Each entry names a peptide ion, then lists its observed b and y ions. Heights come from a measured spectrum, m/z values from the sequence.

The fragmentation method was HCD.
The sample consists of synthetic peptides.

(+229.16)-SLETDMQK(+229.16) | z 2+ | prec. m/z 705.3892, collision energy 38
[317.202, 93] <b1>
[376.276, 81] <y1>
[430.286, 41] <b2>
[504.334, 34] <y2>
[559.329, 60] <b3>
[635.375, 88] <y3>
[660.377, 14] <b4>
[750.402, 17] <y4>
[775.404, 100] <b5>
[851.449, 25] <y5>
[906.444, 17] <b6>
[980.492, 15] <y6>
[1034.503, 15] <b7>
[1093.576, 13] <y7>

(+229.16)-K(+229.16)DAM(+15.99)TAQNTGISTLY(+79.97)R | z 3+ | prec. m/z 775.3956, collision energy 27
[175.119, 24] <y1>
[294.218, 5] <b1^2>
[351.731, 100] <b2^2>
[387.250, 13] <b3^2>
[418.149, 10] <y2>
[460.767, 22] <b4^2>
[511.291, 22] <b5^2>
[531.233, 8] <y3>
[546.810, 63] <b6^2>
[610.839, 60] <b7^2>
[616.787, 5] <y10^2>
[632.280, 12] <y4>
[667.861, 53] <b8^2>
[718.384, 57] <b9^2>
[719.312, 44] <y5>
[746.895, 37] <b10^2>
[803.437, 48] <b11^2>
[832.396, 8] <y6>
[846.953, 15] <b12^2>
[889.418, 34] <y7>
[897.477, 5] <b13^2>
[954.019, 6] <b14^2>
[990.466, 21] <y8>
[1075.534, 7] <b15^2>
[1092.612, 3] <b6>
[1104.509, 17] <y9>
[1303.604, 7] <y11>
[1404.652, 6] <y12>
[1622.724, 5] <y14>

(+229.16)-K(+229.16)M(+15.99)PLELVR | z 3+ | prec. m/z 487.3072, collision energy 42
[175.119, 100] <y1>
[274.187, 8] <y2>
[294.218, 35] <b1^2>
[363.729, 1] <y6^2>
[367.735, 16] <b2^2>
[387.271, 34] <y3>
[472.804, 5] <b4^2>
[516.314, 10] <y4>
[537.325, 18] <b5^2>
[587.428, 6] <b1>
[593.867, 3] <b6^2>
[629.398, 9] <y5>
[726.451, 34] <y6>

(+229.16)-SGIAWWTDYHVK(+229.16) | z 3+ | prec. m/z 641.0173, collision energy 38
[306.705, 43] <y3^2>
[317.202, 4] <b1>
[374.224, 10] <b2>
[376.276, 96] <y1>
[388.237, 9] <y4^2>
[445.750, 3] <y5^2>
[475.344, 100] <y2>
[487.308, 31] <b3>
[496.274, 7] <y6^2>
[558.345, 85] <b4>
[589.314, 3] <y7^2>
[612.403, 40] <y3>
[723.854, 3] <b10^2>
[744.424, 56] <b5>
[775.466, 13] <y4>
[890.493, 11] <y5>
[930.503, 6] <b6>
[991.541, 10] <y6>
[1031.551, 2] <b7>
[1146.578, 28] <b8>
[1177.620, 3] <y7>
[1309.641, 7] <b9>

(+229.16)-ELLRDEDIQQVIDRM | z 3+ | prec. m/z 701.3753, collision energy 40
[150.058, 2] <y1>
[306.159, 55] <y2>
[359.213, 19] <b1>
[371.245, 6] <b4^2>
[421.186, 10] <y3>
[428.758, 25] <b5^2>
[472.297, 26] <b2>
[493.279, 15] <b6^2>
[534.270, 10] <y4>
[550.793, 100] <b7^2>
[585.381, 17] <b3>
[607.335, 15] <b8^2>
[633.339, 15] <y5>
[671.364, 41] <b9^2>
[735.393, 48] <b10^2>
[761.397, 13] <y6>
[784.928, 10] <b11^2>
[841.470, 3] <b12^2>
[872.457, 13] <y14^2>
[889.456, 11] <y7>
[898.983, 10] <b13^2>
[1002.540, 22] <y8>
[1100.578, 5] <b7>
[1117.567, 4] <y9>
[1361.637, 4] <y11>

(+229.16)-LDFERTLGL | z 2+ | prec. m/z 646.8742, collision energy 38
[132.102, 11] <y1>
[189.123, 28] <y2>
[302.207, 5] <y3>
[343.254, 34] <b1>
[445.750, 40] <b5^2>
[458.281, 100] <b2>
[496.274, 17] <b6^2>
[552.816, 14] <b7^2>
[559.356, 33] <y5>
[581.327, 23] <b8^2>
[605.350, 36] <b3>
[688.399, 7] <y6>
[734.392, 39] <b4>
[835.467, 86] <y7>
[950.494, 42] <y8>

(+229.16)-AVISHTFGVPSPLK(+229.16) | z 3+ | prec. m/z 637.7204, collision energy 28
[293.710, 17] <y3^2>
[369.229, 9] <b5^2>
[376.276, 9] <y1>
[385.752, 36] <y5^2>
[400.276, 1] <b2>
[419.753, 23] <b6^2>
[435.287, 2] <y6^2>
[489.360, 3] <y2>
[493.287, 8] <b7^2>
[513.360, 1] <b3>
[521.798, 96] <b8^2>
[571.332, 86] <b9^2>
[586.413, 50] <y3>
[600.392, 5] <b4>
[619.858, 3] <b10^2>
[663.374, 16] <b11^2>
[673.445, 8] <y4>
[737.451, 5] <b5>
[770.497, 100] <y5>
[838.498, 3] <b6>
[869.566, 2] <y6>
[926.587, 6] <y7>
[1042.588, 3] <b8>
[1073.656, 3] <y8>
[1141.657, 12] <b9>

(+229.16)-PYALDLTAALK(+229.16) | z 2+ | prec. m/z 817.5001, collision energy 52
[327.223, 12] <b1>
[376.276, 52] <y1>
[489.360, 14] <y2>
[490.286, 100] <b2>
[560.397, 11] <y3>
[561.323, 66] <b3>
[631.434, 7] <y4>
[674.407, 16] <b4>
[732.482, 4] <y5>
[789.434, 77] <b5>
[845.566, 3] <y6>
[902.518, 8] <b6>
[1003.566, 4] <b7>

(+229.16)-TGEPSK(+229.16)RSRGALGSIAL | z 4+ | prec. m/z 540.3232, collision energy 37
[132.102, 70] <y1>
[203.139, 48] <y2>
[331.218, 3] <b1>
[388.239, 3] <b2>
[486.624, 3] <b9^3>
[517.282, 65] <b3>
[529.311, 2] <b11^3>
[548.004, 50] <y14^3>
[567.005, 3] <b12^3>
[586.013, 12] <b13^3>
[591.018, 3] <y15^3>
[610.025, 20] <y16^3>
[615.023, 100] <b14^3>
[644.398, 11] <y7>
[652.718, 65] <b15^3>
[676.397, 45] <b16^3>
[886.023, 3] <y15^2>
[922.031, 8] <b14^2>
[978.573, 2] <b15^2>

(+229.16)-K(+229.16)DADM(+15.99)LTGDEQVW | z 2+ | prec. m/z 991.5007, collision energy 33
[205.097, 32] <y1>
[304.166, 24] <y2>
[432.224, 3] <y3>
[574.823, 17] <b6^2>
[587.428, 12] <b1>
[625.347, 20] <b7^2>
[653.857, 10] <b8^2>
[702.455, 26] <b2>
[711.371, 86] <b9^2>
[773.492, 4] <b3>
[775.892, 61] <b10^2>
[839.922, 100] <b11^2>
[888.519, 28] <b4>
[889.456, 26] <b12^2>
[1035.554, 4] <b5>
[1148.639, 4] <b6>
[1249.686, 2] <b7>
[1306.708, 1] <b8>
[1421.735, 1] <b9>
[1550.777, 1] <b10>

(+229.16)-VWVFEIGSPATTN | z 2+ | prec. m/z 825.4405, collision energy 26
[133.061, 10] <y1>
[234.108, 31] <y2>
[329.239, 5] <b1>
[335.156, 19] <y3>
[503.246, 100] <y5>
[515.318, 4] <b2>
[590.278, 8] <y6>
[614.386, 13] <b3>
[647.299, 10] <y7>
[760.384, 5] <y8>
[761.455, 12] <b4>
[890.497, 34] <b5>
[1003.581, 43] <b6>
[1060.603, 20] <b7>
[1147.635, 92] <b8>
[1315.725, 16] <b10>
[1416.772, 6] <b11>

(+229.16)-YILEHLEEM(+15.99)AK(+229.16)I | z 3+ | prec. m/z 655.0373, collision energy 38
[393.234, 9] <b1>
[443.255, 100] <b5^2>
[489.360, 17] <y2>
[499.797, 17] <b6^2>
[506.318, 16] <b2>
[560.397, 23] <y3>
[564.319, 27] <b7^2>
[608.334, 2] <y8^2>
[619.402, 21] <b3>
[628.840, 14] <b8^2>
[702.358, 4] <b9^2>
[707.432, 7] <y4>
[748.444, 95] <b4>
[836.475, 8] <y5>
[885.503, 13] <b5>
[965.518, 9] <y6>
[998.587, 2] <b6>
[1078.602, 3] <y7>

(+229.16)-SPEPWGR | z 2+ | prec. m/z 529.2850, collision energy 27
[175.119, 18] <y1>
[232.140, 3] <y2>
[317.202, 36] <b1>
[515.273, 84] <y4>
[543.298, 100] <b3>
[640.350, 3] <b4>
[741.368, 31] <y6>
[826.430, 14] <b5>
[883.451, 11] <b6>